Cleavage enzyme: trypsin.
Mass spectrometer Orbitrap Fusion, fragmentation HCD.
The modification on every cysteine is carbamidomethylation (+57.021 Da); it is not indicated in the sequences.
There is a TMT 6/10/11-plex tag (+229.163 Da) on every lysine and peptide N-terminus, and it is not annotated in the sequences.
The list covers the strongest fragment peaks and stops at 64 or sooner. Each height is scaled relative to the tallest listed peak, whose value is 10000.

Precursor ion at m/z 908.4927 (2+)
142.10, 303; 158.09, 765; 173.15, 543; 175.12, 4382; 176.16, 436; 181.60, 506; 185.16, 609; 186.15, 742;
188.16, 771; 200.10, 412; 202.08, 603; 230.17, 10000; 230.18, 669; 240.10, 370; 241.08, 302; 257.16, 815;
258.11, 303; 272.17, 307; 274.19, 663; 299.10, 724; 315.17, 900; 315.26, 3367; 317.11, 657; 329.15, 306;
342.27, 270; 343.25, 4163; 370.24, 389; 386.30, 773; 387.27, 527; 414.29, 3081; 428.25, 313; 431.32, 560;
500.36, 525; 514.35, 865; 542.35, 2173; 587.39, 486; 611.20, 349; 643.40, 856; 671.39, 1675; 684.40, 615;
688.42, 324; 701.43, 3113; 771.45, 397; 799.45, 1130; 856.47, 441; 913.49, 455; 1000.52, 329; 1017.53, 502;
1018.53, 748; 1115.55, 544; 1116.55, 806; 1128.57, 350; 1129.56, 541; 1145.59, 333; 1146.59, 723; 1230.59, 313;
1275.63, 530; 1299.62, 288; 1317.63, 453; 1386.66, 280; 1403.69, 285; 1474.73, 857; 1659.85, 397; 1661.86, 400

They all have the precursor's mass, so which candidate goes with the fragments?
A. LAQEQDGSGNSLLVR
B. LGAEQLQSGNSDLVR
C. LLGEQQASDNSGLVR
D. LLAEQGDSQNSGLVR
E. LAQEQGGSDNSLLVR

LAQEQGGSDNSLLVR, option E. b and y ion matches: 14 for A, 4 for B, 4 for C, 4 for D and 17 for E.

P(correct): 0.99
Fragment ions:
* 230.17 = tag ion
* 175.12 = y1
* 343.25 = b1
* 315.26 = a1
* 701.43 = y6
* 414.29 = b2
* 542.35 = b3
* 671.39 = b4
* 799.45 = b5
* 315.17 = int(NSL)
* 514.35 = a3
* 643.40 = a4
* 257.16 = y2-NH3
* 386.30 = a2
* 158.09 = y1-NH3
* 299.10 = int(SDN-H2O)
* 274.19 = y2
* 317.11 = int(SDN)
* 684.40 = y6-NH3
* 202.08 = int(NS)
* 1115.55 = b9
* 387.27 = y3
* 500.36 = y4
* 1017.53 = y10
* 587.39 = y5
* 913.49 = b7
* 856.47 = b6
* 200.10 = int(AQ)
* 771.45 = a5
* 370.24 = y3-NH3
* 240.10 = int(QE-H2O)
* 1128.57 = y11-NH3
* 1145.59 = y11
* 1000.52 = b8
* 428.25 = int(NSLL)
* 329.15 = int(AQE)
* 258.11 = int(QE)